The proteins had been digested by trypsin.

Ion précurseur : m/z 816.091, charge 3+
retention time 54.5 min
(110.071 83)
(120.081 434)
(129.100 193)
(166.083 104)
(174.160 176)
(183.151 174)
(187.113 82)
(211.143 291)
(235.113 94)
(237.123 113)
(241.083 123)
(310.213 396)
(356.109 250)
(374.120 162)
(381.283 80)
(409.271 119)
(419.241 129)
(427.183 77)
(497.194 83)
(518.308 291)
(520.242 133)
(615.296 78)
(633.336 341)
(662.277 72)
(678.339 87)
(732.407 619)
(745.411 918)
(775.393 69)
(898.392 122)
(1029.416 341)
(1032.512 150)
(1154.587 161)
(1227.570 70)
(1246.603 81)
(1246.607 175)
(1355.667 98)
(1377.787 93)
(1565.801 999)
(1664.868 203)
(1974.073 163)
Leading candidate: EEDVPLVVPISNPEHLEMIGTK
Probability: 90%
Elemental formula: C108H176N26O36S | Theoretical neutral mass: 2445.2461 Da | Intensity explained: 31% | Backbone bonds with an ion: 6 of 21 | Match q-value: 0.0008
Fragment assignments:
1565.801  y14
310.213  internal-VPL
356.109  b3-H2O
1664.868  y15
1974.073  y18
374.120  b3
1154.587  y10
241.083  b2-H2O
1355.667  y12
110.071  imm. H